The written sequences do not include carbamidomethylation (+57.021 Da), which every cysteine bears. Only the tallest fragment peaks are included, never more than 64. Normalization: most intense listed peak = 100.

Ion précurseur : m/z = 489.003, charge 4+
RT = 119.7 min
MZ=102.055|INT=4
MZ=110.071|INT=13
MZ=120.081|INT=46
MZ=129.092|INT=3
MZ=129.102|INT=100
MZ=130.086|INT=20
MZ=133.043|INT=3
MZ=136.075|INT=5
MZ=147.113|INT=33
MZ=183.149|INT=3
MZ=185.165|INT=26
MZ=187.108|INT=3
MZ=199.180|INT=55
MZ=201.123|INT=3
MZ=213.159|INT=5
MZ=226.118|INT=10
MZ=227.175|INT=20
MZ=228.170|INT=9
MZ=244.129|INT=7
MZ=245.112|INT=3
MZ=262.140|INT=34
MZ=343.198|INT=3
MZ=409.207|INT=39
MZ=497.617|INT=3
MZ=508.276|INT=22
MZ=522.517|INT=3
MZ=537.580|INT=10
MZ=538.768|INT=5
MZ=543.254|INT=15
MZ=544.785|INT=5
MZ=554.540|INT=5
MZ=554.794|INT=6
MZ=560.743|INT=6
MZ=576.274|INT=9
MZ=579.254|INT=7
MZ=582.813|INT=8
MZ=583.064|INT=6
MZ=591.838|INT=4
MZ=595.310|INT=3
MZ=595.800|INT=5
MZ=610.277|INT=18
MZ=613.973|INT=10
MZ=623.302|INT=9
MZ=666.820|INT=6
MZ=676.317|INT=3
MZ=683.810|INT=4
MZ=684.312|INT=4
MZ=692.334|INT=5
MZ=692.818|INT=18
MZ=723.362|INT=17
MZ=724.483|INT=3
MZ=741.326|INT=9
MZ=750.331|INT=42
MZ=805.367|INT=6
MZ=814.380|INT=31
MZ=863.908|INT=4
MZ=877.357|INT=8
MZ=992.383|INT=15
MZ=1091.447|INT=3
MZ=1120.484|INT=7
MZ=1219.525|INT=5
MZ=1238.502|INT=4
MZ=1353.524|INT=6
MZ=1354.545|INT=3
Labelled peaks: imm(F) (120.081); y1-18 (129.102); y1-17 (130.086); imm(C(cam)) (133.043); y1 (147.113); internal-LV-28 (185.165); a2 (199.180); internal-LV (213.159); b2 (227.175); internal-VK (228.170); y2-18 (244.129); y2-17 (245.112); y2 (262.140); internal-VKD (343.198); y3 (409.207); y4 (508.276); y13^3+ (543.254); y14^3+ (576.274); y15^3+ (613.973); y5 (623.302); y11-18^2+ (683.810); y11-18^2+ isotope (684.312); y11^2+ (692.818); b12^2+ (723.362); y12-18^2+ (741.326); y12^2+ (750.331); y13-18^2+ (805.367); y13^2+ (814.380); y14^2+ (863.908)
Leading candidate: LLVKDGTRWCTDVFDK [very strong, 99%]
Modified residues: only the fixed ones; Elemental formula: C87H137N23O26S; Explained intensity: 75%; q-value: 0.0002; Organism: Homo sapiens; Observed mass: 1951.983 Da; Stretches of unproven order: G6-T11

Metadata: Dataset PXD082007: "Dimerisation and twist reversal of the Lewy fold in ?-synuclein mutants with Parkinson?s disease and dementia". Sampled organism(s): Homo sapiens. Recorded for this sample: material: brain; extract: sarkosyl-insoluble fraction; clinical group: Parkinson's disease; method: label-free LC-MS/MS, Q Exactive Plus. The peptides come from proteins digested with trypsin. MS2 fragmentation method: HCD.